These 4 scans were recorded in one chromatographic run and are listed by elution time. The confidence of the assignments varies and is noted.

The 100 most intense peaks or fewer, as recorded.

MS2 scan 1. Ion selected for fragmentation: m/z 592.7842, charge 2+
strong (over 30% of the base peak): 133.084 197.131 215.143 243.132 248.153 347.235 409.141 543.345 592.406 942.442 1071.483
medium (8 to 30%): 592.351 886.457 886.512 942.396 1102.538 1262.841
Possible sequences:
* IEMTS[+79.9663]PVVTK 0.80
* IEMT[+79.9663]SPVVTK 0.20
Annotation under the best match:
  248.15 y2
  347.24 y3
  543.35 y5
  942.44 y8
  1071.48 y9
  243.13 b2
  215.14 a2
  197.13 internal PV

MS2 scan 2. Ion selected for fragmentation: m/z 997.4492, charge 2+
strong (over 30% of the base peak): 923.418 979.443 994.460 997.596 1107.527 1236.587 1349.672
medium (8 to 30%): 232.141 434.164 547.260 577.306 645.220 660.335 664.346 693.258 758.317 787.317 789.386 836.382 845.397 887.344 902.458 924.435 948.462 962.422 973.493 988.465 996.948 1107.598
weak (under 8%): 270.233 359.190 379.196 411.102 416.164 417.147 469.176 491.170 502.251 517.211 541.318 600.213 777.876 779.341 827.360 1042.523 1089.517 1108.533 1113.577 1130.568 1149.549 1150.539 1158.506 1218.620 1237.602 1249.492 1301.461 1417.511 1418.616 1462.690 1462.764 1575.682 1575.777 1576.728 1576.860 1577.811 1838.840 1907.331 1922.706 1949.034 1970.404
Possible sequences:
* S[+79.9663]YSNLLELASGDSPTFGR 0.90
* SYS[+79.9663]NLLELASGDSPTFGR 0.10
Theoretical neutral mass: 1992.8830 Da
Annotation under the best match:
  232.14 y2
  379.20 y3
  577.31 y5
  664.35 y6
  779.34 y7
  836.38 y8
  923.42 y9
  994.46 y10
  1107.53 y11
  1236.59 y12
  1349.67 y13
  1462.76 y14
  645.22 b5
  758.32 b6
  887.34 b7
  1158.51 b10
  1089.52 y11-H2O
  1218.62 y12-H2O
  434.16 b4-H3PO4
  547.26 b5-H3PO4
  660.34 b6-H3PO4
  789.39 b7-H3PO4
  902.46 b8-H3PO4
  973.49 b9-H3PO4
  948.46 p-H3PO4++
  988.47 p-H2O++
  924.44 y9 isotope
  1108.53 y11 isotope
  1237.60 y12 isotope

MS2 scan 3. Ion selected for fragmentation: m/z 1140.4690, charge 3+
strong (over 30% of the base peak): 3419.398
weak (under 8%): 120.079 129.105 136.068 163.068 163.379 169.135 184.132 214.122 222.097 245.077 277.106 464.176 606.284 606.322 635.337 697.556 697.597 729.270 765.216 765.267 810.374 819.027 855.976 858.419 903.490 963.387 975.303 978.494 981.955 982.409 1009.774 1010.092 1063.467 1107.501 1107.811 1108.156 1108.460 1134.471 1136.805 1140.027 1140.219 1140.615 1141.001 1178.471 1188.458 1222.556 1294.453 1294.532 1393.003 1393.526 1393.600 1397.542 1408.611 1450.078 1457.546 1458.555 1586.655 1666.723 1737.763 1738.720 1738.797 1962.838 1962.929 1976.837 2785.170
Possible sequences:
* YGGDAGDRS[+79.9663]PTHYPQAEEGEDEDEVNNLFK 0.40
* Y[+79.9663]GGDAGDRSPTHYPQAEEGEDEDEVNNLFK 0.10
* YGGDAGDRSPT[+79.9663]HYPQAEEGEDEDEVNNLFK 0.05
* another sequence or form 0.45
Annotation under the best match:
  635.34 y5
  978.49 y8
  1107.50 y9
  1222.56 y10
  1408.61 y12
  1666.72 y14
  1737.76 y15
  1962.84 y17
  981.96 y17++
  1063.47 y18++
  464.18 b5
  1294.45 b12
  1457.55 b13
  729.27 b13++
  1393.00 b25++
  1450.08 b26++
  129.11 y1-H2O
  1294.53 b24-H3PO4++
  1107.81 p-H3PO4+++
  1134.47 p-H2O+++
  3419.40 p
  120.08 immonium F
  1108.16 p-H3PO4+++ isotope
  1393.53 b25++ isotope
  1458.56 b13 isotope

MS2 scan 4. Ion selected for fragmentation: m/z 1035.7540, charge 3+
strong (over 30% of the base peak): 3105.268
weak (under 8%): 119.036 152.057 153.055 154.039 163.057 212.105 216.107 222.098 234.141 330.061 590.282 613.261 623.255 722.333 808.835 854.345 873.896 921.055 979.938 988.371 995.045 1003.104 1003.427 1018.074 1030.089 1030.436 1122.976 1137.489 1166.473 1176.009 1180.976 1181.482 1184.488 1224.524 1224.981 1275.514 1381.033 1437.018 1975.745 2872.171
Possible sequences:
* GGSSGPNTSSSNNNVEEEDRVGSSS[+79.9663]PGSDSK 0.60
* GGSSGPNTSSSNNNVEEEDRVGSS[+79.9663]SPGSDSK 0.15
* GGSSGPNTSSSNNNVEEEDRVGS[+79.9663]SSPGSDSK 0.15
Annotation under the best match:
  234.14 y2
  590.28 y6
  988.37 y10
  808.84 y15++
  979.94 y18++
  1137.49 y21++
  1180.98 y22++
  1224.52 y23++
  2872.17 b29
  613.26 y12-H2O++
  873.90 y17-H3PO4++
  1122.98 b23-NH3++
  1166.47 b24-NH3++
  1003.10 p-H3PO4+++
  1030.09 p-NH3+++
  3105.27 p
  1003.43 p-H3PO4+++ isotope
  1030.44 p-NH3+++ isotope
  1181.48 y22++ isotope

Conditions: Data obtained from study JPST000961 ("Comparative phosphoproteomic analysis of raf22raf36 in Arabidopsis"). The biological material was derived from Arabidopsis thaliana. Digest: trypsin. The peptides were measured on TripleTOF 5600.